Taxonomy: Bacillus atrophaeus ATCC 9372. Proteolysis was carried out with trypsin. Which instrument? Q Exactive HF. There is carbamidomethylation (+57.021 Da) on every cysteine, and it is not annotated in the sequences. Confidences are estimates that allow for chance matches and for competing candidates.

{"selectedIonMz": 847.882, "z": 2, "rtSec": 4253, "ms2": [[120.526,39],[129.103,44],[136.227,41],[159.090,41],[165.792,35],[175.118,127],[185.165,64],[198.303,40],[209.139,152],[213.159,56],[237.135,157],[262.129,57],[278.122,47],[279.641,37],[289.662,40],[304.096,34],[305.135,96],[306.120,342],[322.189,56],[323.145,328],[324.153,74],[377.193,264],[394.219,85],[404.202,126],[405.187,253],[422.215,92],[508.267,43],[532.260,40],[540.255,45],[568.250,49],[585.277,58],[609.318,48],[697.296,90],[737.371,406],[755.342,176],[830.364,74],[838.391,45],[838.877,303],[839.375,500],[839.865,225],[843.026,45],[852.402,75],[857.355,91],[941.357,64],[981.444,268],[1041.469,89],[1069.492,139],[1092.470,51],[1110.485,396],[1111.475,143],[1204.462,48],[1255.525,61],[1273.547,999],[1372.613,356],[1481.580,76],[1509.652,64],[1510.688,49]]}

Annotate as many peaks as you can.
{"W immonium": 159.090, "y1": 175.118, "HV-CO internal": 209.139, "HV internal": 237.135, "b3-H2O": 305.135, "b3-NH3": 306.120, "y2": 322.189, "b3": 323.145, "a4": 394.219, "b4-H2O": 404.202, "b4-NH3": 405.187, "b4": 422.215, "y3": 508.267, "b5-NH3": 568.250, "b5": 585.277, "y4": 609.318, "b6-NH3": 697.296, "y6": 737.371, "y12^2": 755.342, "p-H2O^2": 838.877, "p-NH3^2": 839.375, "y7": 852.402, "b8-NH3": 941.357, "y8": 981.444, "y9-H2O": 1092.470, "y9": 1110.485, "y10-H2O": 1255.525, "y10": 1273.547, "y11": 1372.613, "y12": 1509.652}

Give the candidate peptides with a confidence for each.
QGHVYEEDGATWFR
Conf.: near certain

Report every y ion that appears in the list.
y1, y2, y3, y4, y6, y7, y8, y9, y10, y11 and y12.

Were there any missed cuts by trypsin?
Zero.